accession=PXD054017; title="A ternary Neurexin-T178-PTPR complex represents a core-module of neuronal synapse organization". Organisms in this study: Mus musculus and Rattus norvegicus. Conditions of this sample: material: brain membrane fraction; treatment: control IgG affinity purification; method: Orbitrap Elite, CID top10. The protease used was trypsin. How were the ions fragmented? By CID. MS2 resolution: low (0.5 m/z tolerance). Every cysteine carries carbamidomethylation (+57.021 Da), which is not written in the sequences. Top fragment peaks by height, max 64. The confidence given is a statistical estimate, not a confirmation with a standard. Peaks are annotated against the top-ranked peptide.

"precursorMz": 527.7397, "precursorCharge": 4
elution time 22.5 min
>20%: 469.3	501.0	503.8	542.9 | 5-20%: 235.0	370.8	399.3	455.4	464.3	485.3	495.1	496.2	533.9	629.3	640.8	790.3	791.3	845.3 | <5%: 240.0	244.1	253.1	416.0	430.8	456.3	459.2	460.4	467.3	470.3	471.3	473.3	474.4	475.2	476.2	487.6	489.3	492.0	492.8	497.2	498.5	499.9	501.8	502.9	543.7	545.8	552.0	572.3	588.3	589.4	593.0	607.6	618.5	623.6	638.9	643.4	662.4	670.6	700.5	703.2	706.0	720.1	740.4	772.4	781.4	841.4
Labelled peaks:
y2 +PK 244.1
y5 +GTA 473.3
y6 +D 588.3
y8 +SD 790.3
y9 2+ +H 464.3
b2 +(-17.03)-QK 240.0
b10 2+ 542.9
b13 3+ +PHS 469.3
y10-H2O 2+ 503.8
b5-H2O 495.1
y8 iso1 791.3
Best match: (-17.03)-QKSEGGVYHDPHSDDGTAPK, 0.99
Chemical formula: C89H130N26O34 | Calculated monoisotopic mass: 2106.9243 Da | Precursor error: +2.6 ppm | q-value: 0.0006 | Residues whose order the peaks leave open: Q1-K2, S3-D10, G16-A18, P19-K20